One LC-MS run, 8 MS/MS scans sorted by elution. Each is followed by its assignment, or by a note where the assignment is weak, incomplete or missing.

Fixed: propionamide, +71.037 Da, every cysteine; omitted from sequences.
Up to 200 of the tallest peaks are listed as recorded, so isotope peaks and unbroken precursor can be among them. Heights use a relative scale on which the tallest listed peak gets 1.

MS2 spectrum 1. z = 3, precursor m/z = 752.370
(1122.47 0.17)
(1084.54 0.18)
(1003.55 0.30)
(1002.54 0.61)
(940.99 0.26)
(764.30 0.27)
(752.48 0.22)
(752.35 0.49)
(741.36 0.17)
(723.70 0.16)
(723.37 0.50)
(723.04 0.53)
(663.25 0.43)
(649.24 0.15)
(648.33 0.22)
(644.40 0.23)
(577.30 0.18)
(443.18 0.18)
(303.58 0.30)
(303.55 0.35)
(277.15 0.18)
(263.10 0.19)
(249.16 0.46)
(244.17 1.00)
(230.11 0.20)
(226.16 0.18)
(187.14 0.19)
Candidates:
1. IYTQAASSDSTQGSDVSLTVPK (90%)
Neutral mass: 2254.088 Da; Residues whose order the peaks leave open: I1-Y2, T3-A5, S7-Q12, G13-V16, S17-V20, P21-K22
Explained peaks: 226.16 y_2-H2O | 230.11 int TQ | 244.17 y_2 | 249.16 a_2 | 277.15 b_2 | 577.30 b_5 | 644.40 y_6 | 648.33 b_6 | 1002.54 y_10 | 1003.55 y_10 isotope

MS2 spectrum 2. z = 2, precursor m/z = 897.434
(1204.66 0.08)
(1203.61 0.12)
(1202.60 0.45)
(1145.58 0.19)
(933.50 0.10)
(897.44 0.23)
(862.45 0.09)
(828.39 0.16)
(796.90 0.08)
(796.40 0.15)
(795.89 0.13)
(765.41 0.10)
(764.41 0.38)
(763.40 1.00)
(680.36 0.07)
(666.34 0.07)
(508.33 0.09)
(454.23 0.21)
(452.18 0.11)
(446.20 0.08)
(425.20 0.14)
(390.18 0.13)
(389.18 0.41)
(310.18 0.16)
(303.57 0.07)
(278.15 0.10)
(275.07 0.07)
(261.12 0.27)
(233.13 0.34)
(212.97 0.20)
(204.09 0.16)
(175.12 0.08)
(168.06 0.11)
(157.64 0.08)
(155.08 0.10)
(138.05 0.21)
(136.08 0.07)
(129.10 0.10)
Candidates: unidentified
Neutral mass: 1792.853 Da

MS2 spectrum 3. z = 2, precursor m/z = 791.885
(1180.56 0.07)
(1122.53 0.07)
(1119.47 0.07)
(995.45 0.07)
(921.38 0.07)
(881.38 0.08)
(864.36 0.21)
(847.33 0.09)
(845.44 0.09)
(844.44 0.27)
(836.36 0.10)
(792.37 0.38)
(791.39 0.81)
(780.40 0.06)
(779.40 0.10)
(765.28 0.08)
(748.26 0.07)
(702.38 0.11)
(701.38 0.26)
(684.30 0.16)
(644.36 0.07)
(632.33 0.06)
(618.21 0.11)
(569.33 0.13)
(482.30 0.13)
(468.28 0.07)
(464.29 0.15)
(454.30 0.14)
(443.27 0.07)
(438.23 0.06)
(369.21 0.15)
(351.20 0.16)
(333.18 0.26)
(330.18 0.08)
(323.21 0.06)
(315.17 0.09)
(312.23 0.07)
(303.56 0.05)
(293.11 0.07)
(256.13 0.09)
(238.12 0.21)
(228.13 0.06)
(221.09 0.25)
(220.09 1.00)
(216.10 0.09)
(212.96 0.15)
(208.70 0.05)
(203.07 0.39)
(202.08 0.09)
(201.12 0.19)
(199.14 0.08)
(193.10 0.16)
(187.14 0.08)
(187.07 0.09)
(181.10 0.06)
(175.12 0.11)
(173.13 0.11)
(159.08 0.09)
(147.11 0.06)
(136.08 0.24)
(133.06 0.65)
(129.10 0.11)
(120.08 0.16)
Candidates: none found
Neutral mass: 1581.755 Da

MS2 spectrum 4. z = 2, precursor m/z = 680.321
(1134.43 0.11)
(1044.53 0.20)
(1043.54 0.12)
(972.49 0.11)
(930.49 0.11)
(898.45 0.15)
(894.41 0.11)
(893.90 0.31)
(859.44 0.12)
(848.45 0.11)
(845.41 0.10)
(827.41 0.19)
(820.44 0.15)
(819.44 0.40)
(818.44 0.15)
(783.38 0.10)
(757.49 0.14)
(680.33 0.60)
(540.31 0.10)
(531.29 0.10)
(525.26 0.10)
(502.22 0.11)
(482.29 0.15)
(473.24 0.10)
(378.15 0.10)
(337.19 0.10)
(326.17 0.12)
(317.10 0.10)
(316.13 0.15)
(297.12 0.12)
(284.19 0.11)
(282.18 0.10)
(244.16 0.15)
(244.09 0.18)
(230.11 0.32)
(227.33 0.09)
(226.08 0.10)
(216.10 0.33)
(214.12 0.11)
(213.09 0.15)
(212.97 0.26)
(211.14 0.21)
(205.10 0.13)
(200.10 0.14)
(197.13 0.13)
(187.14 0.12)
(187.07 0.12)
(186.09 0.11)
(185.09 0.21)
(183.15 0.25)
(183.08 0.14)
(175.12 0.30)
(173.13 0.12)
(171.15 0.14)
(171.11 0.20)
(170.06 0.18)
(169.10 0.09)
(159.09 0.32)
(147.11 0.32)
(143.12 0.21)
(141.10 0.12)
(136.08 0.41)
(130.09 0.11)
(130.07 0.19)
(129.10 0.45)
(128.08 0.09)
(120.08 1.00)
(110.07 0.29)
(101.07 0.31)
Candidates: no reliable match
Neutral mass: 1358.627 Da

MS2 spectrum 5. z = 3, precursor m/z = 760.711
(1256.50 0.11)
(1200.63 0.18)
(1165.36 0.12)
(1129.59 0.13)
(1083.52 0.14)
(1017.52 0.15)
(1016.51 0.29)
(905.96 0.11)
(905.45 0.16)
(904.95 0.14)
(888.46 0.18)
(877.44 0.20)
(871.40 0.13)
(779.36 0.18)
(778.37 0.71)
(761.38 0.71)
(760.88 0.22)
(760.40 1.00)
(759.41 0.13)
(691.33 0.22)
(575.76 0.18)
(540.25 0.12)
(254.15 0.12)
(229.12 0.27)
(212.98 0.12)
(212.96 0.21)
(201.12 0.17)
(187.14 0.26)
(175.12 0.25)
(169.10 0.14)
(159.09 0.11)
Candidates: unidentified
Neutral mass: 2279.111 Da

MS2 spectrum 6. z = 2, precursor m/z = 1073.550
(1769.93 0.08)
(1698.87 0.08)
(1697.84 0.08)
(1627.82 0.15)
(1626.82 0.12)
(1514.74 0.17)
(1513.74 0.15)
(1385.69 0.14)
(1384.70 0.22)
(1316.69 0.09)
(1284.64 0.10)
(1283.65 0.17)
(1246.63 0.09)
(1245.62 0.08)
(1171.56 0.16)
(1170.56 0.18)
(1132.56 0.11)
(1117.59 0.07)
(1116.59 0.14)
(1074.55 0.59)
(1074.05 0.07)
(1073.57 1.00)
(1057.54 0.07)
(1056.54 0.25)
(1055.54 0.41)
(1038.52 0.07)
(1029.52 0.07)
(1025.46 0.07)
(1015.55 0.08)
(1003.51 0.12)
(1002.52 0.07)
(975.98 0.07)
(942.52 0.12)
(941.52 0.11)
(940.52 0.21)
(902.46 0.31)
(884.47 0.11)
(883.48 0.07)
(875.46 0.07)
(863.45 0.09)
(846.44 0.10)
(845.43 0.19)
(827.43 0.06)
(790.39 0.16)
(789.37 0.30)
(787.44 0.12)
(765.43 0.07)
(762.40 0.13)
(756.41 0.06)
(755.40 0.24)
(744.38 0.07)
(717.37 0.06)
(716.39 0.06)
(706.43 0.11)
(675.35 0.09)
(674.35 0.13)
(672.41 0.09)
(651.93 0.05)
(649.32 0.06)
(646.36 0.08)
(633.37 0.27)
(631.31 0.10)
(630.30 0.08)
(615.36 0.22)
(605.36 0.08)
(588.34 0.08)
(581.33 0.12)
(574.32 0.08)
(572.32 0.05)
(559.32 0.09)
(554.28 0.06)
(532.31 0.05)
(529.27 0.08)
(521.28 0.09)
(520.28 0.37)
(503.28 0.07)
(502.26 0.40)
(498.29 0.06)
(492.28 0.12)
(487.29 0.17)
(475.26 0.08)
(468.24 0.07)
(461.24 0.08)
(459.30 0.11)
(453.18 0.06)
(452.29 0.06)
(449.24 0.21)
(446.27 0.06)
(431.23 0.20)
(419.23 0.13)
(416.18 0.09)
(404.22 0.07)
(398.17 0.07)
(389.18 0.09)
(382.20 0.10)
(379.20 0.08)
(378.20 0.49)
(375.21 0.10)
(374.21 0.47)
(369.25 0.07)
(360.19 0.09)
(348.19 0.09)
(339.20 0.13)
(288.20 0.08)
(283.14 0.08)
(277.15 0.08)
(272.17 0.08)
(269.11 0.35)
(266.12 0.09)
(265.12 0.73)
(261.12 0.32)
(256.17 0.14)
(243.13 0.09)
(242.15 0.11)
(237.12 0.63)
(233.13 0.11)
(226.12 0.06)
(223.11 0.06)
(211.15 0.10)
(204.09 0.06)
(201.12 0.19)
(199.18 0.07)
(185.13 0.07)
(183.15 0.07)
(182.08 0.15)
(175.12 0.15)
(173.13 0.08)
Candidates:
1. KDGLQEQLEELTELEFPK (45%)
Neutral mass: 2145.085 Da
Explained peaks: 226.12 b_2-H2O | 283.14 b_3-H2O | 374.21 y_3-NH3 | 375.21 y_3-NH3 isotope | 502.26 y_4-H2O | 520.28 y_4 | 521.28 y_4 isotope | 615.36 y_5-H2O | 633.37 y_5 | 674.35 y_11 2+ | 744.38 y_6-H2O | 762.40 y_6 | 845.43 y_7-H2O | 846.44 y_7-H2O isotope | 863.45 y_7 | 1170.56 b_10 | 1171.56 b_10 isotope | 1283.65 b_11 | 1384.70 b_12 | 1385.69 b_12 isotope | 1513.74 b_13 | 1514.74 b_13 isotope | 1626.82 b_14 | 1627.82 b_14 isotope

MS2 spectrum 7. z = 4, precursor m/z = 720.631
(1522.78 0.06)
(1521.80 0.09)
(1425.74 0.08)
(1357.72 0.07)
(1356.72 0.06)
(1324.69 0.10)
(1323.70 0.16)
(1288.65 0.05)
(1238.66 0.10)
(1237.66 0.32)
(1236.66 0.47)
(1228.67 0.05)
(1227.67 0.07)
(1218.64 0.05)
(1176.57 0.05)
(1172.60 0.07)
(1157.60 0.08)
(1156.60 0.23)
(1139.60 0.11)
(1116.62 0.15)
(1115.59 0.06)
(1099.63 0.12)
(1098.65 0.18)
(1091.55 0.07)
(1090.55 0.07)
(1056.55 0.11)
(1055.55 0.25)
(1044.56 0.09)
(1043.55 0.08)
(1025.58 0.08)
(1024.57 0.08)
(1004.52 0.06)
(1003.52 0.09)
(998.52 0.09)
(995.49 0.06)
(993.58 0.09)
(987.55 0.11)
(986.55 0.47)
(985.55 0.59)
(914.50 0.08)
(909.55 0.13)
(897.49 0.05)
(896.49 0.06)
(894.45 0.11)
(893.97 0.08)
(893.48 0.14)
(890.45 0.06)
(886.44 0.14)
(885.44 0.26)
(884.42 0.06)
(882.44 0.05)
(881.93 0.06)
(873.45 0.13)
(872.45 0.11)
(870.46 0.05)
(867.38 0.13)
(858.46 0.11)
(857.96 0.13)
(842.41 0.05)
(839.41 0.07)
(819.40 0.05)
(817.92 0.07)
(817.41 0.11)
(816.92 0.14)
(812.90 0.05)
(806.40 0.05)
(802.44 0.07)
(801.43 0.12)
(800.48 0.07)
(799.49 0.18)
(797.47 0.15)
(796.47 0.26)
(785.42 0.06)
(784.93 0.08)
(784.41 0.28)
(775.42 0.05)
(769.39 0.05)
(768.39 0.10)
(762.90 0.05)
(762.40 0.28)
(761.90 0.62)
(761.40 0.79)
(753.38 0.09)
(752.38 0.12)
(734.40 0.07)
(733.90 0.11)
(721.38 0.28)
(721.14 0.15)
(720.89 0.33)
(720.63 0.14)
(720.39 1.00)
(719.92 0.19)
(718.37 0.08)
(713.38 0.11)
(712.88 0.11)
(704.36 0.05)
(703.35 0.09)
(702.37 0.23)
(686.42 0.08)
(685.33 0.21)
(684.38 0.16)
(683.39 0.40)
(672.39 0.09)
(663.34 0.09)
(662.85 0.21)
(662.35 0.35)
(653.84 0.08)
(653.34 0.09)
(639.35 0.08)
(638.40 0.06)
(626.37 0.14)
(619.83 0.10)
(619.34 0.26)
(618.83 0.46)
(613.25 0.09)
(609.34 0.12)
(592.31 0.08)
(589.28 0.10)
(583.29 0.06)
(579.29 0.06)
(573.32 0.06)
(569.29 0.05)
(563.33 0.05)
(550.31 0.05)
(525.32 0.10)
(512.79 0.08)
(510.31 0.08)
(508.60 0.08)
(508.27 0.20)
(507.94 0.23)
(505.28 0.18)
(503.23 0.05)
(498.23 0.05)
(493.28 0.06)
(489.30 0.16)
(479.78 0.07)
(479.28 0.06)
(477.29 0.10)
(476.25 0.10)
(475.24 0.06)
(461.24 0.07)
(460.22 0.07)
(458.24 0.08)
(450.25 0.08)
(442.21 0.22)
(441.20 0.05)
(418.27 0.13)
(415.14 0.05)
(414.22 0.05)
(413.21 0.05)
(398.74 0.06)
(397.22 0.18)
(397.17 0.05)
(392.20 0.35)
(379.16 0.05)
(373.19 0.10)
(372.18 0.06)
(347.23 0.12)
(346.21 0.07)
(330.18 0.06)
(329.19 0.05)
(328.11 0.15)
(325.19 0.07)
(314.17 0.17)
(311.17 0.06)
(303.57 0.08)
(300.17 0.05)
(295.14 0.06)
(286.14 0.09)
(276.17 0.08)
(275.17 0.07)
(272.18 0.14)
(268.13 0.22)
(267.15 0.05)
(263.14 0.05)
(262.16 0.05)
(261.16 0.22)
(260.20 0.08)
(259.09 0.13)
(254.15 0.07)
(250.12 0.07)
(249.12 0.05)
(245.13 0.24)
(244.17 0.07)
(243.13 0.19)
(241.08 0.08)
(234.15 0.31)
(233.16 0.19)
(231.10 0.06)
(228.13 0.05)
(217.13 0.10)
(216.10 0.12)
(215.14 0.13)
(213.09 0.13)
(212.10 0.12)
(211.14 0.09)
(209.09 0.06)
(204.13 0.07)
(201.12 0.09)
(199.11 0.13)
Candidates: not identified
Neutral mass: 2878.495 Da

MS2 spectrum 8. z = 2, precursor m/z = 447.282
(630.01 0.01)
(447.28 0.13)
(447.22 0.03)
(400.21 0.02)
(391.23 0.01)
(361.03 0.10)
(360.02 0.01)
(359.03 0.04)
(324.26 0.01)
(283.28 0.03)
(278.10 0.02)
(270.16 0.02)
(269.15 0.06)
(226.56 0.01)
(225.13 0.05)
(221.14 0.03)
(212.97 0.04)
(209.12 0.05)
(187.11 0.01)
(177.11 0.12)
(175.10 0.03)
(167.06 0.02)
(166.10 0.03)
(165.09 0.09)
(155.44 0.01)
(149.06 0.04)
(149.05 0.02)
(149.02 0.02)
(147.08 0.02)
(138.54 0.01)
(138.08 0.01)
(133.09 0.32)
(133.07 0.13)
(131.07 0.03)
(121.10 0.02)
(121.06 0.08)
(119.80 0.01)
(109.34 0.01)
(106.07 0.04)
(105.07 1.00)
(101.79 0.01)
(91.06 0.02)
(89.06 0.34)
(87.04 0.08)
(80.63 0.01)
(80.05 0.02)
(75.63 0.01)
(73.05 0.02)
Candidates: no reliable match
Neutral mass: 892.549 Da

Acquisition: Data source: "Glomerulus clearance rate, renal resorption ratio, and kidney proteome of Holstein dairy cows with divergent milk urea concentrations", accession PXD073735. Taxonomy: Bos taurus. Cleaved with trypsin. Run on Q Exactive HF.